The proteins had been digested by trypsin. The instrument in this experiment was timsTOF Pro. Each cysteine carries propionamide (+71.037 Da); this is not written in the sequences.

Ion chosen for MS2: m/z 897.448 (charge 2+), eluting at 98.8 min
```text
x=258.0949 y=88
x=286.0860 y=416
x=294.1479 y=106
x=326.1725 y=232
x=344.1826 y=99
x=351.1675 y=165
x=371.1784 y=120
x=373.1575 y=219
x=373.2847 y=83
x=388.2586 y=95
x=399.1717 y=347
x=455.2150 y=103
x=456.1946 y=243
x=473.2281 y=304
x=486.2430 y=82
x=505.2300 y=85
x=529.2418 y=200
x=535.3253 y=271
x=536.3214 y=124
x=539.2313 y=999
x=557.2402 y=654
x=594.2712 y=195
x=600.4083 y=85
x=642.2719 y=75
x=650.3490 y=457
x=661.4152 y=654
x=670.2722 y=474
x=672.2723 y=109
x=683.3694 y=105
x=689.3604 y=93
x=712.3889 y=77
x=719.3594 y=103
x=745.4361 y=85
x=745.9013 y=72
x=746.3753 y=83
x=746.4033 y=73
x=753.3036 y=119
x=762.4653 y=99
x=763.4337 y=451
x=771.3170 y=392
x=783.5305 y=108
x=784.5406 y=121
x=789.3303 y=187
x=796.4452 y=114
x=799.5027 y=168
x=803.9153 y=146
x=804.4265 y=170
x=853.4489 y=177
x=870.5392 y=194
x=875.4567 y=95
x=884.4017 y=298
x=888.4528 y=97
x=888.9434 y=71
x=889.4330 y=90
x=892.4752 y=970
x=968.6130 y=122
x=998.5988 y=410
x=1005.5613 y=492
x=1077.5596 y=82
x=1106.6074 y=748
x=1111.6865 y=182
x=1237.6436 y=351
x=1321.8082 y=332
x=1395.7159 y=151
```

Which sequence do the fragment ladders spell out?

Neutral mass 1792.881 Da (precursor m/z 897.448, 2+).

Series: y; read from: C-terminus; start: water plus a proton (19.018):
y ion 388.2586: +369.2408 = residues left unassigned
y ion 535.3253: +147.0667 = F
y ion 650.3490: +115.0237 = D
y ion 763.4337: +113.0847 = L/I
y ion 892.4752: +129.0415 = E
y ion 1005.5613: +113.0861 = L/I
y ion 1106.6074: +101.0461 = T
y ion 1237.6436: +131.0362 = M
y ion 1395.7159: +158.0723 = a gap consistent with A + S, or G + T
Remaining mass between the last y ion and MH+: 398.17 = residues left unassigned

b series read N-terminus first; origin at a proton (1.007):
b ion 286.0860: +285.0787 = residues left unassigned
b ion 399.1717: +113.0857 = L/I
b ion 456.1946: +57.0229 = G
b ion 557.2402: +101.0456 = T
b ion 789.3303: +232.0901 = a gap consistent with M + T

Combined: <285.0787>LGTMTLELDF<369.2408>. These steps give only the mass of each gap. L stands for leucine or isoleucine, which have the same mass.

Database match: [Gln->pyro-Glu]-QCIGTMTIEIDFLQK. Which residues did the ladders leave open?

The gap of 285.0787 is [Gln->pyro-Glu]-QC[Propionamide], calculated 285.078.
The gap of 369.2408 is LQK, calculated 369.238.
Whole peptide: calculated 1792.874 Da, measured 1792.881.

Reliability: 0.99
Explained peaks:
a2 258.09
b2 286.09
a3 371.18
y3 388.26
b3 399.17
b4 456.19
internal-EIDF 505.23
a5 529.24
y4 535.33
b5-H2O 539.23
b5 557.24
y5 650.35
b6-H2O 670.27
y12-H2O++ 689.36
y6-H2O 745.44
y13-H2O++ 745.90
y6-NH3 746.40
y6 763.43
b7-H2O 771.32
b7 789.33
y7-NH3 875.46
b8-H2O 884.40
p-H2O++ 888.45
p-NH3++ 888.94
y7 892.48
y8 1005.56
y9 1106.61
y10 1237.64
y12 1395.72
Probable second peptide in the scan: ETLEPLIQAAQLLQVK/2 at m/z 897.53, with b3 344.18, b4 473.23, y5 600.41, b7 796.45, y7 799.50, y8 870.54, y9 998.60, y10 1111.69